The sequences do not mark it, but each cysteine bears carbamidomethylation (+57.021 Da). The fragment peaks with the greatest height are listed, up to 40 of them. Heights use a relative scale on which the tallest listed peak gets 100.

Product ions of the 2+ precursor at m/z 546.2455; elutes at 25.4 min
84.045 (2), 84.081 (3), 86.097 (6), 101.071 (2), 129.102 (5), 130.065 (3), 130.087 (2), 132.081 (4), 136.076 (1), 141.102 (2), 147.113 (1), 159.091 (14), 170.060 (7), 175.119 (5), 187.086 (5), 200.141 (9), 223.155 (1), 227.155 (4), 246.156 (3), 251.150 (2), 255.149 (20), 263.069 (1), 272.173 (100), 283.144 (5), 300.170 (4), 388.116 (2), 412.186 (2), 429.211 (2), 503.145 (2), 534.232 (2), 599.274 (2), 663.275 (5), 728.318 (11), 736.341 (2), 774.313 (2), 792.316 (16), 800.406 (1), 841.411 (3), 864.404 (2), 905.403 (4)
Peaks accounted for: [(175.119, "y1"), (272.173, "y2"), (534.232, "y4"), (663.275, "y5"), (792.316, "y6"), (905.403, "y7"), (300.170, "b2"), (429.211, "b3"), (255.149, "y2-17"), (599.274, "y5-64"), (728.318, "y6-64"), (774.313, "y6-18"), (263.069, "internal M(ox)D"), (84.045, "imm(E-18)"), (86.097, "imm(L/I)"), (159.091, "imm(W)")]
Best match: WIEEM(ox)DPR, almost certain, 99%
Modified residues: oxidation on M5
Explained intensity: 73%
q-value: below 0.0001
Precursor neutral mass: 1090.476 Da

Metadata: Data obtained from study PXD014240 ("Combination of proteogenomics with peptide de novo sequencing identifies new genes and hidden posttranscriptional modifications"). Source organism: Sordaria macrospora. The proteins had been digested by trypsin.